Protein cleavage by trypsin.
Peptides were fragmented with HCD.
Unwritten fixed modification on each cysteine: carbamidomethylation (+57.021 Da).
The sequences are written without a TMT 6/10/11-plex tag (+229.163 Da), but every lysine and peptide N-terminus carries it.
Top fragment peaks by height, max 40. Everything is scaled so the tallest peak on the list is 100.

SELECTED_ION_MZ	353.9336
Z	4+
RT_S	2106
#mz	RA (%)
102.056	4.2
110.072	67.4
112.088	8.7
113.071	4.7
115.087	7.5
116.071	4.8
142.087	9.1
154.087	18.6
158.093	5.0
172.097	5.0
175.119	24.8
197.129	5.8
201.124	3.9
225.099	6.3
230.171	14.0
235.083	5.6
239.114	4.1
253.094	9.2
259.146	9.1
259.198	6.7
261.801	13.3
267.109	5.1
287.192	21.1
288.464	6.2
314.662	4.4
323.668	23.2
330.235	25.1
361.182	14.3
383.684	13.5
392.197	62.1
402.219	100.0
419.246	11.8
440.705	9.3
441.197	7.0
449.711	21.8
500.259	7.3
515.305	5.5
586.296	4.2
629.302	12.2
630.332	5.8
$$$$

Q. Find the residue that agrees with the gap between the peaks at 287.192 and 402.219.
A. The interval measures 115.027 and matches aspartate (D), residue mass 115.027.

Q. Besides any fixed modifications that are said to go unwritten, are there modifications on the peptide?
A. Yes, list deamidation on N4.

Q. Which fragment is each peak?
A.
175.119 → y1
361.182 → y3
259.146 → y4^2+
323.668 → y5^2+
392.197 → y6^2+
261.801 → y6^3+
449.711 → y7^2+
287.192 → b1
402.219 → b2
515.305 → b3
630.332 → b4
158.093 → y1-17
500.259 → y4-17
629.302 → y5-17
314.662 → y5-18^2+
383.684 → y6-17^2+
440.705 → y7-18^2+
441.197 → y7-17^2+
259.198 → a1
225.099 → internal-N(+0.98)H-28
239.114 → internal-HE-28
253.094 → internal-N(+0.98)H
267.109 → internal-HE
102.056 → immonium E
110.072 → immonium H
112.088 → immonium R-17
230.171 → intact tag

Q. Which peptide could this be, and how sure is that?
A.
* GDIN(+0.98)HERGER [near certain]

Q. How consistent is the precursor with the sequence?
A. The error is +3.2 ppm relative to the theoretical m/z of 353.9325.

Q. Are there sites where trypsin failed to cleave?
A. 1; cleavage was missed after R7.

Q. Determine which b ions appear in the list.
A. b1, b2, b3 and b4.

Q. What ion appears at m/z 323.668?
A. m/z 323.668 is y5^2+: the last 5 residues (ERGER), charge 2+.